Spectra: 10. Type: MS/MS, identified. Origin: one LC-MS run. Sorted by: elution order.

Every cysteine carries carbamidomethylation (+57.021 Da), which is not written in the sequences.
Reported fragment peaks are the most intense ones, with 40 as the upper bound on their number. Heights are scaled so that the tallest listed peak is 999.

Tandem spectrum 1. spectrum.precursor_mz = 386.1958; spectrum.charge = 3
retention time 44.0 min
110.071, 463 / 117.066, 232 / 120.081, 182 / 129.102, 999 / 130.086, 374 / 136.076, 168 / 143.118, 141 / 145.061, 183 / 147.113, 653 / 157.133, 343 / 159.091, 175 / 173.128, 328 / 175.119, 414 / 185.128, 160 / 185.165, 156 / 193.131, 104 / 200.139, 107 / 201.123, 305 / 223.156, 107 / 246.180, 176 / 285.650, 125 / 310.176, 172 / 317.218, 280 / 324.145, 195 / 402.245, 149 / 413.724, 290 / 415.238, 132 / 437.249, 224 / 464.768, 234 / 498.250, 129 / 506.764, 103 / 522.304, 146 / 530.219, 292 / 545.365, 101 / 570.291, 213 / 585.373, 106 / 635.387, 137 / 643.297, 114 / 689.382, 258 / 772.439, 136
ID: GSWHGESVAVK - high
Fragment assignments: {"110.071": "imm H", "117.066": "a2", "129.102": "y1-H2O", "130.086": "y1-NH3", "145.061": "b2", "147.113": "y1", "159.091": "imm W", "246.180": "y2", "317.218": "y3", "413.724": "y8++", "498.250": "y9-NH3++", "506.764": "y9++", "689.382": "y7"}

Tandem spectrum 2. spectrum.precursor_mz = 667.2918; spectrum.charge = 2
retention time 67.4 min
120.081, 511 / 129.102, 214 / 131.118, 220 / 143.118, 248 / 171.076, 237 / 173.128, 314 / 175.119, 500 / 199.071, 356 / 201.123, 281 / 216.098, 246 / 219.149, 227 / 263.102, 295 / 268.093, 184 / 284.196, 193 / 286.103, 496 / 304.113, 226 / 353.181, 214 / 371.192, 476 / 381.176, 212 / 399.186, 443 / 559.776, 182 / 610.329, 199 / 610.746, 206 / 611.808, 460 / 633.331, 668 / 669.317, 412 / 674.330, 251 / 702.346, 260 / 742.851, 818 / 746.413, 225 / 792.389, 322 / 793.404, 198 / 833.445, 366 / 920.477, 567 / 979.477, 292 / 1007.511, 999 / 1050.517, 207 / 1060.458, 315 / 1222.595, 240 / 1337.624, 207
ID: ICDQDGHWFR - fairly high
Fragment assignments: {"120.081": "imm F", "175.119": "y1", "610.746": "y9++", "702.346": "y5", "1060.458": "y8"}
Likely interfering peptide: ESSLVFDSQSSSISNKER, charge 3, m/z 667.32; its peaks: b3 304.113, y5 633.331, y6 746.413, y7 833.445, y8 920.477, y9 1007.511, y11 1222.595, y12 1337.624

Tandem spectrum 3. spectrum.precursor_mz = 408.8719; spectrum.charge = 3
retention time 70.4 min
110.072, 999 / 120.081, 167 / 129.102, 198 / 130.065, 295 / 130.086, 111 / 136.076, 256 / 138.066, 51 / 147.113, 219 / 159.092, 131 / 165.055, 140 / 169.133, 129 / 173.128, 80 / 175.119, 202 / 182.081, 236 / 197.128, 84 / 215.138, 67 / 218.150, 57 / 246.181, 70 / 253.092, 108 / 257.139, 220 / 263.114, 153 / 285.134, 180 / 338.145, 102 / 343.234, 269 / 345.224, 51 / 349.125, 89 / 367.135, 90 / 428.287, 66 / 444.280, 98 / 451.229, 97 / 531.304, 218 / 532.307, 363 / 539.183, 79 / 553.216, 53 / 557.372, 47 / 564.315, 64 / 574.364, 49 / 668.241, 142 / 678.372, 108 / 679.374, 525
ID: HDNWDLTPVK - high
Fragment assignments: {"110.072": "imm H", "129.102": "y1-H2O", "130.086": "y1-NH3", "147.113": "y1", "159.092": "imm W", "246.181": "y2", "253.092": "b2", "343.234": "y3", "349.125": "b3-H2O", "367.135": "b3", "444.280": "y4", "553.216": "b4", "557.372": "y5", "668.241": "b5"}

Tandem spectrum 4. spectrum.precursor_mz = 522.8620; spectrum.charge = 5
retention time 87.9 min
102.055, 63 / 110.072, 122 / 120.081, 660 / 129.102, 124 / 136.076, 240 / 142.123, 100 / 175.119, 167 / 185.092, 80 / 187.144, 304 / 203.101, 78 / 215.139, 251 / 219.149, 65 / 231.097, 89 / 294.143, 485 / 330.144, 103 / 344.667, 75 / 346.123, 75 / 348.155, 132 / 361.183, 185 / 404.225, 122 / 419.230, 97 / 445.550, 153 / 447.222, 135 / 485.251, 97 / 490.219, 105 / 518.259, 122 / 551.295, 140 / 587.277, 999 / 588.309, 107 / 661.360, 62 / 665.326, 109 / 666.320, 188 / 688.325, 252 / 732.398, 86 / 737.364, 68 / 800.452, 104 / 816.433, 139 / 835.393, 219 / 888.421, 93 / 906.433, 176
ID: HLDGIEHTKEDVVTEQIDFSAAR - fairly high
Fragment assignments: {"102.055": "imm E", "110.072": "imm H", "120.081": "imm F", "175.119": "y1", "404.225": "y4", "551.295": "y5", "665.326": "b6", "666.320": "y6", "737.364": "b13++"}

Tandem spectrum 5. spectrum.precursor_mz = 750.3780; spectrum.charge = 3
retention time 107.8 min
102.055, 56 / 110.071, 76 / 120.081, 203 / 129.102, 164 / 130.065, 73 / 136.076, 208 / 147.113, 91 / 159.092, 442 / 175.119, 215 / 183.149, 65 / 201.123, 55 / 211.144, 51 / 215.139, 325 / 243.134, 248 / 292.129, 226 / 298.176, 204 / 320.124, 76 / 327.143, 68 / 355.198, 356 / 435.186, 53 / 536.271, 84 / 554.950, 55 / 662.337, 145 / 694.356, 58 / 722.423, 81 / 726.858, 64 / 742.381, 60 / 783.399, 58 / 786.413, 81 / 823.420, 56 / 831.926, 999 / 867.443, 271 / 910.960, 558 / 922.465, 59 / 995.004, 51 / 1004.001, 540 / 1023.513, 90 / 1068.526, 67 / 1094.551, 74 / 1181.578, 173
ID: LEWSAPLESGGREDLTYAVR - high
Fragment assignments: {"102.055": "imm E", "136.076": "imm Y", "159.092": "imm W", "175.119": "y1", "183.149": "int. PL-CO", "211.144": "int. PL", "215.139": "a2", "243.134": "b2", "662.337": "y12++", "722.423": "y6", "726.858": "y13++", "783.399": "y14++", "823.420": "y15-NH3++", "831.926": "y15++", "867.443": "y16++", "910.960": "y17++", "995.004": "y18-H2O++", "1004.001": "y18++", "1068.526": "y19++"}

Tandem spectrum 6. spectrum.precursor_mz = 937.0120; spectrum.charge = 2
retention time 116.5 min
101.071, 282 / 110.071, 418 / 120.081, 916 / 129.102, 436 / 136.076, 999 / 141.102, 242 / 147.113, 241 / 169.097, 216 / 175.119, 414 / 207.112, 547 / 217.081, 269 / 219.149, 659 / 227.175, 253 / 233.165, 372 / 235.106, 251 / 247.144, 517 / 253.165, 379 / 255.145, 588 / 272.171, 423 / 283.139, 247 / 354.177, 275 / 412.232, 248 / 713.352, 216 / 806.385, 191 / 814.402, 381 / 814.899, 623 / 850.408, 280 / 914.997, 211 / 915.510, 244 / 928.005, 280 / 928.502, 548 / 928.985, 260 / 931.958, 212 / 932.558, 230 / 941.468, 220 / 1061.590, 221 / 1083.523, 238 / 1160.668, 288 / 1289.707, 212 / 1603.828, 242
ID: LREGQEVEFLVTSLPR - fairly high
Fragment assignments: {"101.071": "imm Q", "120.081": "imm F", "175.119": "y1", "253.165": "b2-NH3", "255.145": "y2-NH3", "272.171": "y2", "713.352": "b6", "928.005": "precursor-H2O++", "928.502": "precursor-NH3++", "932.558": "y8", "941.468": "b8", "1061.590": "y9", "1160.668": "y10", "1289.707": "y11", "1603.828": "y14"}

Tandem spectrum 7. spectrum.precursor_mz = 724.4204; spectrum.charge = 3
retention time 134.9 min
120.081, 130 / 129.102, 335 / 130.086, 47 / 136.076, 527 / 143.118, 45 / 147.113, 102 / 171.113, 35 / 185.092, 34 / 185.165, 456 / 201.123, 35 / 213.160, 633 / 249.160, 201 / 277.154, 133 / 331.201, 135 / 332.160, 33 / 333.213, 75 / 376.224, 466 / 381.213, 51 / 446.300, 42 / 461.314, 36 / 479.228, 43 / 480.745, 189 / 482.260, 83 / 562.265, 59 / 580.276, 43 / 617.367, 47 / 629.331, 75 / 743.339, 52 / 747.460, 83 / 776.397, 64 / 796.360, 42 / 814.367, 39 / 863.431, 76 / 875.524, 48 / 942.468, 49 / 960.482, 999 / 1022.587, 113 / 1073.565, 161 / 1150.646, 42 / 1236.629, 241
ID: KFDLLKYIQFQTTVISVK - fairly high
Fragment assignments: {"120.081": "imm F", "129.102": "y1-H2O", "130.086": "y1-NH3", "136.076": "imm Y", "147.113": "y1", "333.213": "y3", "446.300": "y4", "617.367": "b5", "747.460": "y7", "875.524": "y8", "1022.587": "y9", "1150.646": "y10"}
Likely interfering peptide: VLYLPSFFTYAK, charge 2, m/z 724.89; its peaks: b2 213.160, b3 376.224, y3 381.213, y4 482.260, y5 629.331, y6 776.397, y7 863.431, y8 960.482, y9 1073.565, y10 1236.629

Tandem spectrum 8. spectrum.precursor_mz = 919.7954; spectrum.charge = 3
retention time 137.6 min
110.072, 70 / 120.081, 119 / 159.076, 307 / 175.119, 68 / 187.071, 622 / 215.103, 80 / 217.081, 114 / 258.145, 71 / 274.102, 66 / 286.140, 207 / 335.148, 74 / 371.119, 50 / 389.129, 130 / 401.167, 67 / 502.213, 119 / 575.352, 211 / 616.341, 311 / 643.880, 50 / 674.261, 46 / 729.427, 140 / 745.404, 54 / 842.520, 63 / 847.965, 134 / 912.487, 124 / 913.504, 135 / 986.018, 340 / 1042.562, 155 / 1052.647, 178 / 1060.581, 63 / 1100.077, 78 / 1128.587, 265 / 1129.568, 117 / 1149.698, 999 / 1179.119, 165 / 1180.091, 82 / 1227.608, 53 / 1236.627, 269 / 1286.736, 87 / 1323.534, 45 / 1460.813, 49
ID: DAVDTGDIFESFSSHPPLILPLGSSR - high
Fragment assignments: {"110.072": "imm H", "120.081": "imm F", "159.076": "a2", "175.119": "y1", "187.071": "b2", "215.103": "int. VD", "217.081": "int. DT", "258.145": "a3", "274.102": "int. DTG", "286.140": "b3", "389.129": "int. DTGD", "401.167": "b4", "502.213": "b5", "575.352": "y11++", "616.341": "y6", "643.880": "y12++", "674.261": "b7", "729.427": "y7", "847.965": "y16++", "912.487": "y17++", "986.018": "y18++", "1042.562": "y19++", "1052.647": "y10", "1100.077": "y20++", "1128.587": "y21++", "1149.698": "y11", "1179.119": "y22++", "1227.608": "y23-H2O++", "1236.627": "y23++", "1460.813": "y14"}

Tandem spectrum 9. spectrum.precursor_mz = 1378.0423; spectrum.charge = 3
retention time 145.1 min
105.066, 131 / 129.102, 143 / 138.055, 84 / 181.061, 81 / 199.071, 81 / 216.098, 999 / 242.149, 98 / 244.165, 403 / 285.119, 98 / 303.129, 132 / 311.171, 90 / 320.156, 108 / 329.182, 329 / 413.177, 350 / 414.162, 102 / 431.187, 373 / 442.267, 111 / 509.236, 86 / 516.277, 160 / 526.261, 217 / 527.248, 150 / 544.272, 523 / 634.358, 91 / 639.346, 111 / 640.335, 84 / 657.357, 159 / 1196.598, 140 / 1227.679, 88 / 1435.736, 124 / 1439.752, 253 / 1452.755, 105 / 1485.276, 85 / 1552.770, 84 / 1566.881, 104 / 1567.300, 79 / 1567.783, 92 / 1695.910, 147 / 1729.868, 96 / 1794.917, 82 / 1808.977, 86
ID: SQSQILQTNYVDYLDELALEIGAKPDFVSLFFKDPK - fairly high
Fragment assignments: {"129.102": "y1-H2O", "199.071": "b2-NH3", "216.098": "b2", "242.149": "int. QI", "244.165": "y2", "285.119": "b3-H2O", "303.129": "b3", "311.171": "int. SQI-H2O", "329.182": "int. SQI", "413.177": "b4-H2O", "414.162": "b4-NH3", "431.187": "b4", "442.267": "int. SQIL", "516.277": "a5", "526.261": "b5-H2O", "527.248": "b5-NH3", "544.272": "b5", "634.358": "y5", "639.346": "b6-H2O", "640.335": "b6-NH3", "657.357": "b6", "1227.679": "y10", "1435.736": "y25++", "1439.752": "y12", "1485.276": "y26++", "1567.300": "b28-H2O++", "1567.783": "b28-NH3++", "1695.910": "y15", "1729.868": "y30-NH3++", "1794.917": "y31++", "1808.977": "y16"}

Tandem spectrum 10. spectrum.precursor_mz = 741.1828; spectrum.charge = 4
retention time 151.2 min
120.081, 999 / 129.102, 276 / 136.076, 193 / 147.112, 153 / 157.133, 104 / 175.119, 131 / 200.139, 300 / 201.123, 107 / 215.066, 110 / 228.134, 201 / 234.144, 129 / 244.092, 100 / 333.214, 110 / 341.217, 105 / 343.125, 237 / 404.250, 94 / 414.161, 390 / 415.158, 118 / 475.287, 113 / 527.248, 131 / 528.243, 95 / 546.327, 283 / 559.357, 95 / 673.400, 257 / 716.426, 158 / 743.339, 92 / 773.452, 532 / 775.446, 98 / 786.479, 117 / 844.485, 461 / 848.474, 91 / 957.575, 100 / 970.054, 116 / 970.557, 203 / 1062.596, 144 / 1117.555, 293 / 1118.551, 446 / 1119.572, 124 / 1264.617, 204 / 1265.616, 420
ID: NLLSLLALGQGALDRLELDGLLNTLVAR - fairly high
Fragment assignments: {"175.119": "y1", "200.139": "a2", "228.134": "b2", "341.217": "b3", "559.357": "y5", "673.400": "y6", "786.479": "y7", "970.054": "y18++", "970.557": "y18++ iso1", "1062.596": "y20++"}

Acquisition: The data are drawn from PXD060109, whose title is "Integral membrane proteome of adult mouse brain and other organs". The sample material stems from Mus musculus. Sample conditions: genotype: wild type; material: lung; extract: integral membrane fraction (carbonate-extracted); time: adult. Proteolytic enzyme: trypsin.